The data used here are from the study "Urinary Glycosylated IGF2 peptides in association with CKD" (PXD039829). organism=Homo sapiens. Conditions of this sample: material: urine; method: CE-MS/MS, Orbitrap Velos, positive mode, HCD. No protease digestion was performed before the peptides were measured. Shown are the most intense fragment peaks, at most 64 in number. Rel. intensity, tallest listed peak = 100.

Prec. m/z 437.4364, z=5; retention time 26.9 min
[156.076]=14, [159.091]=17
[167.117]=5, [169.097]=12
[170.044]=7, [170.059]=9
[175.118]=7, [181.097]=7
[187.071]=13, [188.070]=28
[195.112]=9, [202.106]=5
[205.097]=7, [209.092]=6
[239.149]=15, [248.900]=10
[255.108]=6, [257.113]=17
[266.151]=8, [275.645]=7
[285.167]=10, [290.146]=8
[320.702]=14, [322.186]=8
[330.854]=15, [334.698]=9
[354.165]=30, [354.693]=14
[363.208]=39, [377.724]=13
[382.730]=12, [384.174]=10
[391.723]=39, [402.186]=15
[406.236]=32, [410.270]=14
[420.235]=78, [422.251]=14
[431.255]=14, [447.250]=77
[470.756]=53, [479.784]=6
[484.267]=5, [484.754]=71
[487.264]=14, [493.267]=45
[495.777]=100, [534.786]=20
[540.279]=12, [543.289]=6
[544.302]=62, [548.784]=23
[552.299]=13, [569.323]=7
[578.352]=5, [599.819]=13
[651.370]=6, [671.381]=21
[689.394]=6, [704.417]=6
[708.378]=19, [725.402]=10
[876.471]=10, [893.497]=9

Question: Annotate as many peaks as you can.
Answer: 167.117 is PP-CO internal, 169.097 is PA internal, 187.071 is GE internal, 195.112 is PP internal, 266.151 is y7+++, 285.167 is b6++, 330.854 is y9+++, 334.698 is b7++, 354.693 is b8-NH3++, 363.208 is b8++, 391.723 is b9++, 420.235 is b10++, 422.251 is PAPR internal, 447.250 is y8++, 484.754 is b11++, 487.264 is y9-NH3++, 495.777 is y9++, 544.302 is y10++, 548.784 is b12++, 552.299 is b6-NH3+, 569.323 is b6+, 578.352 is PAPRR internal, 599.819 is y11-NH3++, 651.370 is b7-NH3+, 725.402 is y6+, 876.471 is y8-NH3+, 893.497 is y8+

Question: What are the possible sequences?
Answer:
* RRGGAAVGGGEQPPPAPAPRRE (99%)

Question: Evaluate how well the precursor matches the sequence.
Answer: Calculation gives m/z 437.4366, hence an error of -0.5 ppm.

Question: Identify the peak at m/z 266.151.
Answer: At m/z 266.151: y7+++, corresponding to the last 7 residues (APAPRRE), charge 3+.

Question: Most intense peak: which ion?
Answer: The m/z 495.777 peak is y9++, meaning the last 9 residues (PPAPAPRRE), charge 2+.